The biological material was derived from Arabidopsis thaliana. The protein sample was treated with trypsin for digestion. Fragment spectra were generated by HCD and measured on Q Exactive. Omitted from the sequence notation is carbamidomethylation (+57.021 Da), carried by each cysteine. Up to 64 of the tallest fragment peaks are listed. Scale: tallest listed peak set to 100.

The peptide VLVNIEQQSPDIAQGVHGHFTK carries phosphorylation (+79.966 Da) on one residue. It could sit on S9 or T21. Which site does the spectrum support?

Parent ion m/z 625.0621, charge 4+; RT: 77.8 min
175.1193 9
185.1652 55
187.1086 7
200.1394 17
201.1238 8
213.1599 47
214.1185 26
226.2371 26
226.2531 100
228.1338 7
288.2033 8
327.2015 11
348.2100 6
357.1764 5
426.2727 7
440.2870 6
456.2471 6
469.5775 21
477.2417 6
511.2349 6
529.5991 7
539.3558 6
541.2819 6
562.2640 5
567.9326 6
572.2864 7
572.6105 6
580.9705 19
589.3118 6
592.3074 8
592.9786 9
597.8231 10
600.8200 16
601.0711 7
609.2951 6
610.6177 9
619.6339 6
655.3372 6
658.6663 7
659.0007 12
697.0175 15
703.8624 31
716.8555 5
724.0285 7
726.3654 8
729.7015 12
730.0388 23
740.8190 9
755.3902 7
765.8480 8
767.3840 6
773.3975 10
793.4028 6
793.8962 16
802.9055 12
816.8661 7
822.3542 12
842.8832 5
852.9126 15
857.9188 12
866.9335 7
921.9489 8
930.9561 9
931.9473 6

The ion evidence from y_13+++ at 469.5775, y_11++ at 597.8231 and y_13++ at 703.8624 matches a modified S9 and not a modification on T21. The modification lies on S9, hence VLVNIEQQS[Phospho]PDIAQGVHGHFTK.

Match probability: 99%
Peak assignments:
185.17,a_2
213.16,b_2
703.86,y_13++
469.58,y_13+++
327.20,internal-LVN
597.82,y_11++
610.62,y_16+++
930.96,y_17-H3PO4++
726.37,y_6
572.29,y_5-NH3
426.27,b_4
589.31,y_5
655.34,y_12++
541.28,y_10++
456.25,internal-VNIE
440.29,internal-LVNI
567.93,y_15+++
539.36,b_5
842.88,y_15-NH3++
357.18,internal-NIE